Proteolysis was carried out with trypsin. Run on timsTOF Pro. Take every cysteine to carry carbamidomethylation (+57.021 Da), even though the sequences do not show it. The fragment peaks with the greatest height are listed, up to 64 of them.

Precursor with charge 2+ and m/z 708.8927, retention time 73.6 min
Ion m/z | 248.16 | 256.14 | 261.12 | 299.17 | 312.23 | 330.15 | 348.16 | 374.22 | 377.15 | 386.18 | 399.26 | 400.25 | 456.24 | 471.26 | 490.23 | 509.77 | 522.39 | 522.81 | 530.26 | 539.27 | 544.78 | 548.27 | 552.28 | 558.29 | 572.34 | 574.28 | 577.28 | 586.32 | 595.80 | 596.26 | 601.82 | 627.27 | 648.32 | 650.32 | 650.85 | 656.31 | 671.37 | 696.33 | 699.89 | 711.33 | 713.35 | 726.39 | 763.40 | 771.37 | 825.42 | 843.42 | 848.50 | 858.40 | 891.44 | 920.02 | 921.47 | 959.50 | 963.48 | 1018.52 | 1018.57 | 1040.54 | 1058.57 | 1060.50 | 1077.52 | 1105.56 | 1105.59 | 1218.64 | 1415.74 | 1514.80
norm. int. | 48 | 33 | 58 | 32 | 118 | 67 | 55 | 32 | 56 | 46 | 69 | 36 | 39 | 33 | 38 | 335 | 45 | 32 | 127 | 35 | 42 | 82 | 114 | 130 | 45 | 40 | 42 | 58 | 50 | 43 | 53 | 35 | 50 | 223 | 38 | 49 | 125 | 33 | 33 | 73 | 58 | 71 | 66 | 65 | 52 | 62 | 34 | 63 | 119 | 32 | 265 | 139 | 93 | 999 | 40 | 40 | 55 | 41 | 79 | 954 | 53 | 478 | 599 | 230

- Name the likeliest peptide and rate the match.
  VVISPYSIYFTK
Chance of being right: 0.99
Could also be: none close

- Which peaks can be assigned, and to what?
  248.16 (y2); 261.12 (internal-PY); 312.23 (b3); 348.16 (internal-SPY); 399.26 (b4); 509.77 (y8^2); 544.78 (y9-NH3^2); 558.29 (y4); 650.85 (y11-NH3^2); 671.37 (y5); 699.89 (precursor-H2O^2); 771.37 (internal-PYSIYF); 921.47 (y7); 1018.52 (y8); 1105.56 (y9); 1218.64 (y10)
Further peaks fit a co-eluting peptide: DLLNAELGEIM[Oxidation]GK, 2+, precursor 709.86. Ions: 650.32 (y6); 763.40 (y7); 963.48 (y9); 1077.52 (y10)